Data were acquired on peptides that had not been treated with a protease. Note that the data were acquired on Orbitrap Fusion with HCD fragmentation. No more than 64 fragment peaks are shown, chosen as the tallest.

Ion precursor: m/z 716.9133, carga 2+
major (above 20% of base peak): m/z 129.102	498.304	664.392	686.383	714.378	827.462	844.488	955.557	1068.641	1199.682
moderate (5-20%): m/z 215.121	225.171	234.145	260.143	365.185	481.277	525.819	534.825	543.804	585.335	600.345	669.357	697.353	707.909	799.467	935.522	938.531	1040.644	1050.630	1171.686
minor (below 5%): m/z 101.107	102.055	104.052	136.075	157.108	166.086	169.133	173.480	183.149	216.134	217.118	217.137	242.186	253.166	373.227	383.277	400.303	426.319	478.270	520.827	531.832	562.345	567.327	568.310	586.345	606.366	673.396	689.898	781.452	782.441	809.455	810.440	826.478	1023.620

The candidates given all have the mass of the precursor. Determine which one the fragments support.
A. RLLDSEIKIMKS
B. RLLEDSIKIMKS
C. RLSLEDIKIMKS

A.

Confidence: 0.99
Ion assignments: b_6 714.38; b_8 955.56; b_7 827.46; b_4 498.30; b_11++ 664.39; b_9 1068.64; a_6 686.38; b_10 1199.68; a_7 799.47; y_2 234.15; b_9++ 534.83; a_9 1040.64; int(MK) 260.14; b_4-NH3 481.28; b_9-H2O++ 525.82; b_10++ 600.35; y_3 365.19; b_6-NH3 697.35; b_8-NH3 938.53; prec-H2O++ 707.91; a_10 1171.69; b_9-H2O 1050.63; b_5 585.34; y_8 935.52; b_2-NH3 253.17; b_3 383.28; y_4 478.27; int(KIM) 373.23; y_2-NH3 217.12; y_5 606.37; int(IK) 242.19; M immonium 104.05; b_5-H2O 567.33; y_2-H2O 216.13; b_5-NH3 568.31; b_7-NH3 810.44; b_7-H2O 809.46; E immonium 102.06; K immonium 101.11